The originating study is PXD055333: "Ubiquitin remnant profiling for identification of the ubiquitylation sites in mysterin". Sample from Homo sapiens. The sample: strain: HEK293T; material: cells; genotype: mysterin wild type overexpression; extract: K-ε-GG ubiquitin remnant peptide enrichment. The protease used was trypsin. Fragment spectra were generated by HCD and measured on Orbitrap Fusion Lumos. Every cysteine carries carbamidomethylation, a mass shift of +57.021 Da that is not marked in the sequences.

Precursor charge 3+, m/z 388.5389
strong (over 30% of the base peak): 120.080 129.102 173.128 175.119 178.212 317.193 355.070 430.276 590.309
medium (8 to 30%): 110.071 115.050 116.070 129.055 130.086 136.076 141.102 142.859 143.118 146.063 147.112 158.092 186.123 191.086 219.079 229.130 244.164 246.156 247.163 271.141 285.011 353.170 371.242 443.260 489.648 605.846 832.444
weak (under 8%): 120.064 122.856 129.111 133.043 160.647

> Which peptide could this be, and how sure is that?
{"MSLK(+114.04)CLAAR": 0.99}

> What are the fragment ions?
ion	m/z
C(cam) immonium	133.04
y(1)-NH3	158.09
y(1)	175.12
a(2)	191.09
b(2)	219.08
y(2)-NH3	229.13
y(2)	246.16
y(3)	317.19
y(4)	430.28
int SLK(+114.04)	443.26
y(5)	590.31
y(6)	832.44

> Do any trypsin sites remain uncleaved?
No missed cleavages.

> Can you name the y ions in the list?
y1, y2, y3, y4, y5 and y6.

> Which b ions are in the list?
b2.